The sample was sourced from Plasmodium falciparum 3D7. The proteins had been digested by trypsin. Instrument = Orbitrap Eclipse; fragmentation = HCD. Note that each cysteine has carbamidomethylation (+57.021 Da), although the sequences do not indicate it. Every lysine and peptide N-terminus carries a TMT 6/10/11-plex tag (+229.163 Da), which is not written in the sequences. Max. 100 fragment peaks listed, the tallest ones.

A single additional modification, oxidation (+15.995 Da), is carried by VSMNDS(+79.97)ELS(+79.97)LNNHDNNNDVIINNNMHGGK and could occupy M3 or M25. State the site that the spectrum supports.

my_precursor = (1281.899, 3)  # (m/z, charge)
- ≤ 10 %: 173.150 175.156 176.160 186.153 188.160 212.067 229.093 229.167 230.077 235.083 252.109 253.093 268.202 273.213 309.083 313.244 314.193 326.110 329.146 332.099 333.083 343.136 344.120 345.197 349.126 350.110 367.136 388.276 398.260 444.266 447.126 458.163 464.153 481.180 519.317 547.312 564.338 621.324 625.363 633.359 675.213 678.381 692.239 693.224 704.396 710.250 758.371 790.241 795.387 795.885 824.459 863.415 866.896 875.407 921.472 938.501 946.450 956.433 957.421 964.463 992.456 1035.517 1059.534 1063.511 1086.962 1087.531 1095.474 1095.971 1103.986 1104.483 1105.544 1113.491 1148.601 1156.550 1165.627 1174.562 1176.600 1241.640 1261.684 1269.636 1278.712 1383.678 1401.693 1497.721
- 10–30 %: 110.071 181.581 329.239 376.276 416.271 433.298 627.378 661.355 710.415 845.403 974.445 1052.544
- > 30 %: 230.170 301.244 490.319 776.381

The modification lies on M25, hence VSMNDS(+79.97)ELS(+79.97)LNNHDNNNDVIINNNM(+15.99)HGGK. Agreement with b3 at 547.312, b4 at 661.355 and b5 at 776.381 is found for M25 but not for M3.

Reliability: 99%
Fragment matches:
110.071: H immonium
229.093: int(NN)
230.077: int(ND)
230.170: whole tag
252.109: int(NH)
253.093: int(HD)
301.244: a1
314.193: y4(2+)
329.146: int(NDV)
329.239: b1
343.136: int(NNN)
344.120: int(DNN)
367.136: int(NHD)
376.276: y1
388.276: a2
398.260: b2-18
416.271: b2
433.298: y2
458.163: int(DNNN)
481.180: int(NNHD)
490.319: y3
519.317: a3
547.312: b3
627.378: y4
633.359: a4
661.355: b4
710.415: y5-64
758.371: b5-18
776.381: b5
824.459: y6-64
845.403: b6-98
938.501: y7-64
974.445: b7-98
1052.544: y8-64
1087.531: b8-98
1165.627: y9-64
1278.712: y10-64